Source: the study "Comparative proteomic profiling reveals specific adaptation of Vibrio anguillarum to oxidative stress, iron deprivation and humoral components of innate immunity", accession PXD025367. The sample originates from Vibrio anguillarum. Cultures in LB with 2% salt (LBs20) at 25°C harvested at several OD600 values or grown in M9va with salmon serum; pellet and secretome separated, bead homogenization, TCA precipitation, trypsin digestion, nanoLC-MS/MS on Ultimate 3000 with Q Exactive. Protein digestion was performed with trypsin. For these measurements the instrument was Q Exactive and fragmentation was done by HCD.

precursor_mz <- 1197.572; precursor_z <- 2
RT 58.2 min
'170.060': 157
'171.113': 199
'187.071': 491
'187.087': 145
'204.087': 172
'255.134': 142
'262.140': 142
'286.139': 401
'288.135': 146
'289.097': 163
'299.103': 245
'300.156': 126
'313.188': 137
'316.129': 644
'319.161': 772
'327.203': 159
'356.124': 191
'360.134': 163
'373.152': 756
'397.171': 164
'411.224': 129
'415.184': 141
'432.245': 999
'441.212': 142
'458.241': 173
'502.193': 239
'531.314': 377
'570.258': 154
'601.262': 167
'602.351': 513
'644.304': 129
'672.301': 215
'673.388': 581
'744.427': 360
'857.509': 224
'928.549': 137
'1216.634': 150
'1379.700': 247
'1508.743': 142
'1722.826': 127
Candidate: GEWEGIDVEYC(+57.02)QALAAAVLGDK
Certainty: very high
PTMs: carbamidomethylation on C11 | Calculated mass: 2393.1209 Da | Matched intensity: 82% | Backbone bonds with an ion: 16 of 21 | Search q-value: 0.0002 | Protein match: Amino acid ABC transporter substrate-binding protein (DYL72_14705, A0A191W3M5) | Taxon: Vibrio anguillarum
What each peak is:
'170.060': 157 n/a
'171.113': 199 int(GI)
'187.071': 491 b2
'187.087': 145 n/a
'204.087': 172 n/a
'255.134': 142 n/a
'262.140': 142 y2
'286.139': 401 int(GID)
'288.135': 146 int(EW-CO)
'289.097': 163 int(C(+57.02)Q)
'299.103': 245 n/a
'300.156': 126 int(EGI)
'313.188': 137 int(QAL)
'316.129': 644 int(EW)
'319.161': 772 y3
'327.203': 159 int(ALAA)
'356.124': 191 n/a
'360.134': 163 int(C(+57.02)QA)
'373.152': 756 b3
'397.171': 164 n/a
'411.224': 129 n/a
'415.184': 141 int(EGID)
'432.245': 999 y4
'441.212': 142 n/a
'458.241': 173 n/a
'502.193': 239 b4
'531.314': 377 y5
'570.258': 154 n/a
'601.262': 167 n/a
'602.351': 513 y6
'644.304': 129 a6
'672.301': 215 b6
'673.388': 581 y7
'744.427': 360 y8
'857.509': 224 y9
'928.549': 137 y10
'1216.634': 150 y12
'1379.700': 247 y13
'1508.743': 142 y14
'1722.826': 127 y16